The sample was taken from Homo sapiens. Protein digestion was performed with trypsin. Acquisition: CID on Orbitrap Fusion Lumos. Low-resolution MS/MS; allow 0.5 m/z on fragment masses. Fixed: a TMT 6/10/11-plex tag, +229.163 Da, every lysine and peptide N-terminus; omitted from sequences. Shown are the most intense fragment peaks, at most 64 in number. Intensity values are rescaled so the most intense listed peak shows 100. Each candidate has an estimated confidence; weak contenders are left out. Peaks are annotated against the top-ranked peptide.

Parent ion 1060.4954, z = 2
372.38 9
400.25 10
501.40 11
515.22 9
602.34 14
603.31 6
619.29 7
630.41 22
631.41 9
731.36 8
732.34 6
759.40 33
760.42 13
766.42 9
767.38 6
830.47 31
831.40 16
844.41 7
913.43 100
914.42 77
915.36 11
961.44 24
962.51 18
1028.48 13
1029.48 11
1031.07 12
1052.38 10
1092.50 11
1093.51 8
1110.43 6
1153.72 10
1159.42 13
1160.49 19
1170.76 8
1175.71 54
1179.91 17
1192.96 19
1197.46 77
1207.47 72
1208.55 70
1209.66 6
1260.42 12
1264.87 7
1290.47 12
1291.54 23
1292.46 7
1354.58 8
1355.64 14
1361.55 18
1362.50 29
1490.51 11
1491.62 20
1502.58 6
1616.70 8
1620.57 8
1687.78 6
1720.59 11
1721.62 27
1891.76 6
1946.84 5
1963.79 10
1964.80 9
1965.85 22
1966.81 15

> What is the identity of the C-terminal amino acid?
Arginine (R).

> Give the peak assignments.
| m/z | ion |
|---|---|
| 372.38 | a2 |
| 400.25 | b2 |
| 501.40 | b3 |
| 515.22 | y8^2 |
| 602.34 | a4 |
| 619.29 | y5 |
| 630.41 | b4 |
| 631.41 | b4 13C |
| 731.36 | a5 |
| 759.40 | b5 |
| 760.42 | b5 13C |
| 766.42 | y6 |
| 830.47 | b6 |
| 831.40 | b6 13C |
| 913.43 | y7 |
| 961.44 | b7 |
| 962.51 | b7 13C |
| 1028.48 | y8 |
| 1092.50 | b8 |
| 1093.51 | b8 13C |
| 1159.42 | y9 |
| 1207.47 | b9 |
| 1290.47 | y10 |
| 1354.58 | b10 |
| 1361.55 | y11 |
| 1490.51 | y12 |
| 1720.59 | y14 |

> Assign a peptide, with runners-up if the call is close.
{"GITEEAMMDFFNAQMR": 0.99}

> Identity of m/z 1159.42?
At m/z 1159.42 the ion is y9, which denotes the last 9 residues (MDFFNAQMR), charge 1+.